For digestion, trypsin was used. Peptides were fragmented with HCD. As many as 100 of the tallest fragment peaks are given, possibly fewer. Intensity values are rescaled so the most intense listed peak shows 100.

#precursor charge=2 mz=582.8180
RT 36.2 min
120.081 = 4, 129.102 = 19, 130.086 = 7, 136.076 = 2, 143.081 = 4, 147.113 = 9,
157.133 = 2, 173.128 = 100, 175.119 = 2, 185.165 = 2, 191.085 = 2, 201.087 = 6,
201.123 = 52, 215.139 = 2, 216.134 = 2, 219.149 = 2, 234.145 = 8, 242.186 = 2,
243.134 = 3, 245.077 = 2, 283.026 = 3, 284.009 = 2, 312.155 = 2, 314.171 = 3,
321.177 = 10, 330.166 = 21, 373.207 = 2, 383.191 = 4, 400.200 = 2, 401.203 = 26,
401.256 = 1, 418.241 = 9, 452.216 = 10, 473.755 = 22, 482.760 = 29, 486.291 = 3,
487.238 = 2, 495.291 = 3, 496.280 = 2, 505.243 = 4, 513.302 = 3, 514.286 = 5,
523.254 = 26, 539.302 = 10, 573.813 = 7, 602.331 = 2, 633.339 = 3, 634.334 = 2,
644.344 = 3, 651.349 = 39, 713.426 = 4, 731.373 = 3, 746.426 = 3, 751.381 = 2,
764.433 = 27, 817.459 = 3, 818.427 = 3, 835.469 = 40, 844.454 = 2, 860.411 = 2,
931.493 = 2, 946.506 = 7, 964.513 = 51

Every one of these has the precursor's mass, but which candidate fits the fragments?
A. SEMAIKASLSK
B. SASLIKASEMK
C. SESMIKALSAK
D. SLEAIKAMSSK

Answer: D
b and y ions matched in the spectrum: 5 for A, 2 for B, 2 for C and 19 for D.

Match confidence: near certain
Peak labels:
  147.113 y1
  234.145 y2
  321.177 y3
  452.216 y4
  523.254 y5
  651.349 y6
  764.433 y7
  835.469 y8
  418.241 y8(2+)
  964.513 y9
  482.760 y9(2+)
  539.302 y10(2+)
  201.123 b2
  330.166 b3
  401.203 b4
  514.286 b5
  713.426 b7
  844.454 b8
  931.493 b9
  129.102 y1-H2O
  130.086 y1-NH3
  216.134 y2-H2O
  505.243 y5-H2O
  633.339 y6-H2O
  746.426 y7-H2O
  817.459 y8-H2O
  946.506 y9-H2O
  473.755 y9-H2O(2+)
  312.155 b3-H2O
  383.191 b4-H2O
  496.280 b5-H2O
  173.128 a2
  373.207 a4
  486.291 a5
  573.813 precursor-H2O(2+)
  201.087 int EA
  215.139 int LE-CO
  242.186 int IK
  243.134 int LE
  314.171 int LEA